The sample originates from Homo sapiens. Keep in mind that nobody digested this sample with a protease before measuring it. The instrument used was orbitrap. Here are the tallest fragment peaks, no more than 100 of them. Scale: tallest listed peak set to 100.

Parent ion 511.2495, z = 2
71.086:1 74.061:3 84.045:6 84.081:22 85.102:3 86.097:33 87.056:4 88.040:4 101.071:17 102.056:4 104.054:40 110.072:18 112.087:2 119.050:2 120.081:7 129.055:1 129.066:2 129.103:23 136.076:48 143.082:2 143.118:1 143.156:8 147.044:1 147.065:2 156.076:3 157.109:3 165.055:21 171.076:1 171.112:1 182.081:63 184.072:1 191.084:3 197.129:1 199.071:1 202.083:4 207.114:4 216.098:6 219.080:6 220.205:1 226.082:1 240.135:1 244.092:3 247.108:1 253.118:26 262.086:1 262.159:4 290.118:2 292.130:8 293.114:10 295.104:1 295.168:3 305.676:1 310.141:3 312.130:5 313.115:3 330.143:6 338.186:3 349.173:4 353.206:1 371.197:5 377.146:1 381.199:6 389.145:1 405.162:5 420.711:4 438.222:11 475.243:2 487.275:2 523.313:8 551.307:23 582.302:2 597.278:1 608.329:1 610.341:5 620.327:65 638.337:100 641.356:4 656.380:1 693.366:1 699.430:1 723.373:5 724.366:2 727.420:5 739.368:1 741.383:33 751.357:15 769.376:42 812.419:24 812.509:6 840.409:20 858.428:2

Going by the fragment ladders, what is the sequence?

The precursor at m/z 511.2495 with charge 2+ has a neutral mass of 1020.484 Da.

b ladder, starting at 1.007 for a proton, read from the N-terminus:
b? 381.199: +380.192 = an open gap
b? 438.222: +57.023 = G
b? 551.307: +113.085 = L/I
b? 638.337: +87.030 = S
b? 769.376: +131.039 = M
b? 840.409: +71.033 = A
Gap from the last b ion to MH+ - H2O: 163.07 = Y

Result: [380.192 Da]GLSMAY, incomplete where a mass is shown. Read L as L or I.

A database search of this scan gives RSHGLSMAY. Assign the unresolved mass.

The gap of 380.192 is RSH, calculated 380.192.
The whole peptide comes to 1020.481 Da, against 1020.484 measured.

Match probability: 0.99
Ions assigned: 182.081 [y1], 253.118 [y2], 381.199 [b3], 438.222 [b4], 551.307 [b5], 638.337 [b6], 769.376 [b7], 840.409 [b8], 420.711 [b8++], 620.327 [b6-H2O], 353.206 [a3], 523.313 [a5], 610.341 [a6], 741.383 [a7], 812.419 [a8], 143.118 [internal GL-CO], 171.112 [internal GL], 191.084 [internal SM-CO], 219.080 [internal SM], 290.118 [internal SMA], 86.097 [imm(L/I)], 104.054 [imm(M)], 110.072 [imm(H)], 112.087 [imm(R-NH3)], 136.076 [imm(Y)]